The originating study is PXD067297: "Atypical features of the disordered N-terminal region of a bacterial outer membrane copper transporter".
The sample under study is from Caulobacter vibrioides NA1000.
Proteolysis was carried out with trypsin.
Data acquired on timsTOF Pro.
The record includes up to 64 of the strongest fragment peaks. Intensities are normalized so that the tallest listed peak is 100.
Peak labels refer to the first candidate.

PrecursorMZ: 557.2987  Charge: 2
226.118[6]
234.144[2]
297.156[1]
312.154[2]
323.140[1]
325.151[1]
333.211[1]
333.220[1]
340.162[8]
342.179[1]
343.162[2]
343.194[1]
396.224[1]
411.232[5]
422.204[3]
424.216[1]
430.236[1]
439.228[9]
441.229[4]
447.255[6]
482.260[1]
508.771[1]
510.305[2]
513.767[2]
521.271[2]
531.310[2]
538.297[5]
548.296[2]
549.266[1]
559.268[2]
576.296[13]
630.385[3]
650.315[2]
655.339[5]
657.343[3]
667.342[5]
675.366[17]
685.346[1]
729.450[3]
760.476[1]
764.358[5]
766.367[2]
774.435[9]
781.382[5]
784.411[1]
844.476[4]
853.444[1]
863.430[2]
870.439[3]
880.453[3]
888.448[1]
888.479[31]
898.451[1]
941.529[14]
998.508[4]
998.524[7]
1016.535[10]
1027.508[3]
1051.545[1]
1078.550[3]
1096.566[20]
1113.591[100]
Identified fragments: {"234.14": "y2", "333.21": "y3", "447.26": "y4", "576.30": "y5", "675.37": "y6", "774.44": "y7", "888.48": "y8", "1016.54": "y9", "508.77": "y9++", "226.12": "b2", "340.16": "b3", "439.23": "b4", "538.30": "b5", "667.34": "b6", "781.38": "b7", "880.45": "b8", "559.27": "y5-NH3", "998.52": "y9-H2O", "422.20": "b4-NH3", "521.27": "b5-NH3", "650.32": "b6-NH3", "764.36": "b7-NH3", "863.43": "b8-NH3", "411.23": "a4", "510.31": "a5", "548.30": "precursor-H2O++", "1113.59": "precursor", "325.15": "int. VEN-H2O", "342.18": "int. QNV", "343.16": "int. VEN"}
Candidates:
#1 PQNVVENVSK 0.99
Elemental formula: C47H80N14O17; Calculated mass: 1112.5826 Da; Error: +0.2 ppm; Cleavages seen: 8 of 9; From protein: Large ribosomal subunit protein bL12 (rplL, B8GZW2); Neutral mass: 1112.583 Da; Peptide ends: one end was not made by the enzyme